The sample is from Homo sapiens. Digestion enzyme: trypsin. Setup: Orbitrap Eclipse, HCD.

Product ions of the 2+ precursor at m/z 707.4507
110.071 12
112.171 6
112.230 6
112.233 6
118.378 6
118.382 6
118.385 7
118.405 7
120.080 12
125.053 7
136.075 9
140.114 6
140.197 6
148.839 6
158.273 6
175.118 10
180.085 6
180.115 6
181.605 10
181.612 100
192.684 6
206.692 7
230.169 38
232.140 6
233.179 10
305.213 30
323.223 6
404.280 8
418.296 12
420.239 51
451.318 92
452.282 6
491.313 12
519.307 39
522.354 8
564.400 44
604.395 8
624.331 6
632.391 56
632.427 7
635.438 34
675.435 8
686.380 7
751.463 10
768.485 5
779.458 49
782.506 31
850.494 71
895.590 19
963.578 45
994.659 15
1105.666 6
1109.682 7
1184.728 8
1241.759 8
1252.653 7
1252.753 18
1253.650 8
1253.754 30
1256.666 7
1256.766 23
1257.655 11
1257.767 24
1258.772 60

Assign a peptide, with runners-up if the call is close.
{"[+304.2071]-DVLFAIK[+304.2071]": "very high"}

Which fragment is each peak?
- y1, 451.318
- y2, 564.400
- y3, 635.438
- y4, 782.506
- y5, 895.590
- y6, 994.659
- b1, 420.239
- b2, 519.307
- b3, 632.391
- b4, 779.458
- b5, 850.494
- b6, 963.578
- a2, 491.313
- a3, 604.395
- a4, 751.463
- immonium F, 120.080
- whole tag, 305.213

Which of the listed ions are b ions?
b1, b2, b3, b4, b5 and b6.

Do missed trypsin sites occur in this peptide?
Count: 0.

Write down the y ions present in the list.
y1, y2, y3, y4, y5 and y6.

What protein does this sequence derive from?
Cochlin (COCH, O43405), residues 227 to 233.